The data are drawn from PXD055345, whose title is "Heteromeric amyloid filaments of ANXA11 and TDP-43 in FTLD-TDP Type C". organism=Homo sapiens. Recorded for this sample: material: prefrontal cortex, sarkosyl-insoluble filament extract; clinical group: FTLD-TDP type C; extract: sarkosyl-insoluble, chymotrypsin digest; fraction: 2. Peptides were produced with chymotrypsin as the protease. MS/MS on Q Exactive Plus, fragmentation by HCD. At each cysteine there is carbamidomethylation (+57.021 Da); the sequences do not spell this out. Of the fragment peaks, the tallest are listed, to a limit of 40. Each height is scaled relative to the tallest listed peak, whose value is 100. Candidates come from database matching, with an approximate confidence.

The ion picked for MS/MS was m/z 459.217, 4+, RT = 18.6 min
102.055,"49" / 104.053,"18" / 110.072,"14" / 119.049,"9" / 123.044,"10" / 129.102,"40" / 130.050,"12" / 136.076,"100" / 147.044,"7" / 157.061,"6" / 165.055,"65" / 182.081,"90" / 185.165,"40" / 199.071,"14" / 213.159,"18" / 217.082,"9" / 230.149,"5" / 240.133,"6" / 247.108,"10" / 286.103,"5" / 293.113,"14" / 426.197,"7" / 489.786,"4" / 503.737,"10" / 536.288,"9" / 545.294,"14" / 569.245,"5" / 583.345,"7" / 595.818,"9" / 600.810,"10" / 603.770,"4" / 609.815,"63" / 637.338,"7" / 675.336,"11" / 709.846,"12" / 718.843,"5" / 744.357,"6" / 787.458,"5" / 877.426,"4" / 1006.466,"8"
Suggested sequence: LVTKAHHSSQEMSSEY (0.90)
Modified residues: none
Share of listed intensity explained: 67%
Cleavages seen: 6 of 15
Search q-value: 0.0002
Source protein: Ethanolamine-phosphate cytidylyltransferase (PCYT2, Q99447)
Position in protein: 155-170
Neutral mass: 1832.839 Da
Order not shown by the fragments: L1-V2, T3-H7, S8-Q10, S13-E15
Matched peaks: 182.081 = y1 | 213.159 = b2 | 787.458 = b7 | 545.294 = b10^2+ | 609.815 = b11^2+ | 675.336 = b12^2+ | 293.113 = y2-H2O | 536.288 = b10-H2O^2+ | 600.810 = b11-H2O^2+ | 709.846 = b13-H2O^2+ | 185.165 = a2 | 199.071 = int. SE-H2O | 217.082 = int. SE | 230.149 = int. TK | 102.055 = imm. E | 104.053 = imm. M | 110.072 = imm. H | 136.076 = imm. Y